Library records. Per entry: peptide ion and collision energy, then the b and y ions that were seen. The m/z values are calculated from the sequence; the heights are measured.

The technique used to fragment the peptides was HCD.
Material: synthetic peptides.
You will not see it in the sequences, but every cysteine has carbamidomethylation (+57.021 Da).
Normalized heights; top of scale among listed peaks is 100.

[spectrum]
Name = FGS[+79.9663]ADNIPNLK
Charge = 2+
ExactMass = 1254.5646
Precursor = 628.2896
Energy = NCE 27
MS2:
peak 147.1128 6 (y1)
peak 205.0972 7 (b2)
peak 260.1969 4 (y2)
peak 372.0955 6 (b3)
peak 374.2398 5 (y3)
peak 471.2926 100 (y4)
peak 558.1595 3 (b5)
peak 584.3766 10 (y5)
peak 672.2025 3 (b6)
peak 698.4196 15 (y6)
peak 785.2866 9 (b7)
peak 813.4465 19 (y7)
peak 884.4836 9 (y8)
peak 1051.4819 4 (y9)
peak 1108.5034 5 (y10)

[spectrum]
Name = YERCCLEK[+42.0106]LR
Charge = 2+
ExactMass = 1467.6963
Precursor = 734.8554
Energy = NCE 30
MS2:
peak 175.1190 74 (y1)
peak 288.2030 8 (y2)
peak 293.1132 12 (b2)
peak 449.2143 16 (b3)
peak 458.3085 38 (y3)
peak 587.3511 14 (y4)
peak 588.8024 100 (y8^2)
peak 591.2575 13 (b8^2)
peak 653.3237 13 (y9^2)
peak 860.4658 39 (y6)
peak 882.3597 11 (b6)
peak 1011.4023 55 (b7)
peak 1020.4965 48 (y7)
peak 1181.5078 32 (b8)
peak 1294.5918 41 (b9)

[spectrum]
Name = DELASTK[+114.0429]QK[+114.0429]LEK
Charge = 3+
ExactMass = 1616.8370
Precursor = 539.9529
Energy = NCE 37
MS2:
peak 147.1128 30 (y1)
peak 245.0768 100 (b2)
peak 276.1554 23 (y2)
peak 358.1609 11 (b3)
peak 389.2395 23 (y3)
peak 429.1980 2 (b4)
peak 501.2906 14 (y6^2)
peak 551.8144 18 (y7^2)
peak 595.3304 19 (y8^2)
peak 630.8489 11 (y9^2)
peak 631.3774 34 (y4)
peak 687.3910 5 (y10^2)
peak 759.4359 34 (y5)
peak 1001.5738 19 (y6)
peak 1102.6215 8 (y7)
peak 1189.6536 10 (y8)
peak 1260.6907 4 (y9)